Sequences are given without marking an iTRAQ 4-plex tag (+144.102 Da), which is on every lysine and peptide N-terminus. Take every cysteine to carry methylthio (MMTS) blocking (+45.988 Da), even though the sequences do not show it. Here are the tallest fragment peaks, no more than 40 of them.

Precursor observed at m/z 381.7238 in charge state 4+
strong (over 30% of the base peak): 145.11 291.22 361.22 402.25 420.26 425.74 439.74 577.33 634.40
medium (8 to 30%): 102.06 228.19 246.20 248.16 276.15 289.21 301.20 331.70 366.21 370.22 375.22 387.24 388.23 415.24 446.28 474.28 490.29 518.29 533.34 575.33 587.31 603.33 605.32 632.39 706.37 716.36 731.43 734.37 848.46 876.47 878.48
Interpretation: MNKSELIEK (confidence 99%)
Mods: only the fixed ones | Elemental formula: C58[13C]9H118N15[15N]3O19S | Bond coverage: 7 of 8 | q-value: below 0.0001 | Taxon: Acidithiobacillus ferrooxidans | Stretches of unproven order: N2-K3
Peak annotations: y2 (420.26), y1 (291.22), y2-H2O (402.25), b5(2+) (439.74), tag ion (145.11), a3 (634.40), b4(2+) (375.22), b3(2+) (331.70), NKSE internal (603.33), b1 (276.15), y3 (533.34), NKS internal (474.28), b4-H2O (731.43), b4-H2O(2+) (366.21), a1 (248.16), b5 (878.48)

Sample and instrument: Species sampled: Acidithiobacillus ferrooxidans ATCC 53993. Experimental condition: strain: ATCC 53993; material: cells; itraq mix: control (114), adapted to 100 mM CdSO4 (115), 60 min shock in 75 mM CdSO4 (116). Proteolysis was carried out with trypsin. Tandem mass spectra were obtained on TripleTOF 5600.